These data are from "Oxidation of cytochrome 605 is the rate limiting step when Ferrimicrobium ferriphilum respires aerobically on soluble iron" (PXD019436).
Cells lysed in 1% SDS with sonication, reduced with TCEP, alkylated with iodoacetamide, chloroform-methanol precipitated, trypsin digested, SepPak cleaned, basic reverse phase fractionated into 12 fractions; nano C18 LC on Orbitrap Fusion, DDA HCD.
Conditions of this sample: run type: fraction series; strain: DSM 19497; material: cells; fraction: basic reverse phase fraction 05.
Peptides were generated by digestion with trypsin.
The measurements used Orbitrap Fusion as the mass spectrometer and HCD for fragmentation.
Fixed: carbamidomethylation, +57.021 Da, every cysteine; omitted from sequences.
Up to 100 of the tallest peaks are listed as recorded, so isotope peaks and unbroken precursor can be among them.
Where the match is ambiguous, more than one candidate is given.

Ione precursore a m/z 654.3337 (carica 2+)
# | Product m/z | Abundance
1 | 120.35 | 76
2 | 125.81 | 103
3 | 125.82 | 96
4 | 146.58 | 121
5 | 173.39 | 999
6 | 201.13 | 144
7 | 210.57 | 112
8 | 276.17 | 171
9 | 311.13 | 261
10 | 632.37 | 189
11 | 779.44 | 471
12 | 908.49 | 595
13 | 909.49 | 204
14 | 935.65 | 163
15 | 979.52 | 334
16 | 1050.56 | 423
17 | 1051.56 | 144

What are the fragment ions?
276.17 → y2+
311.13 → b3-H2O+
632.37 → y6+
779.44 → y7+
908.49 → y8+
909.49 → y8+ iso1
979.52 → y9+
1050.56 → y10+
1051.56 → y10+ iso1

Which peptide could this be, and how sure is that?
1) EQAAQ[Deamidated]FAITATR (99%)

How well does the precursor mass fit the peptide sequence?
The calculated m/z equals 654.3331; accordingly, the error equals +0.9 ppm.